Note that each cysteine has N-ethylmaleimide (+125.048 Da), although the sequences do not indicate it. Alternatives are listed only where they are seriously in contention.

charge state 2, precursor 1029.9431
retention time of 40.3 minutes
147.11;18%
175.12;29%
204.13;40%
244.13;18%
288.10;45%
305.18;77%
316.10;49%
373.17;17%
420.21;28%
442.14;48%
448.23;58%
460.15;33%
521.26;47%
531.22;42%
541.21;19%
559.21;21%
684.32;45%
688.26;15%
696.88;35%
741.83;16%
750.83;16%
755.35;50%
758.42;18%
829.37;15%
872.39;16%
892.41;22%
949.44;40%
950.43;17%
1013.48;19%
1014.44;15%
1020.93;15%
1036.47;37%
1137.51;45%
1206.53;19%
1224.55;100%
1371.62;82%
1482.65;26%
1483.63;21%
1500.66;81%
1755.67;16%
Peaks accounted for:
y1 +K 147.11
y2 +G 204.13
y3 +T 305.18
y4 +D 420.21
y5 +T 521.26
y6 +Y 684.32
y7 +A 755.35
y8 +H 892.41
y9 +G 949.44
y10 +S 1036.47
y11 +T 1137.51
y12 +S 1224.55
y13 +F 1371.62
y14 +E 1500.66
y14^2+ 750.83
y17^2+ +SGV 872.39
b2 +SC 316.10
b4 +SG 460.15
b5 +V 559.21
b6 +E 688.26
y12-H2O 1206.53
y14-H2O 1482.65
y14-NH3 1483.63
y14-H2O^2+ 741.83
b4-H2O 442.14
b5-H2O 541.21
a2 288.10
a5 531.22
precursor-H2O^2+ 1020.93
int. SGV 244.13
int. SGVE 373.17
Candidate: SCSGVEFSTSGHAYTDTGK
Probability correct: 0.99
Mods: only the fixed ones
Formula: C86H127N23O34S
Monoisotopic mass: 2057.8636 Da
Precursor mass error: +3.9 ppm
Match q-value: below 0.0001
Organism: Rattus norvegicus
Stretches of unproven order: S1-C2, S3-G4

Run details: The sample comes from Rattus norvegicus. The sample: material: cardiac mitochondria; treatment: ex vivo ischemia-reperfusion; medium: hyperglycemic Krebs-Henseleit buffer. Proteins were proteolysed with trypsin. Source instrument: Q Exactive HF.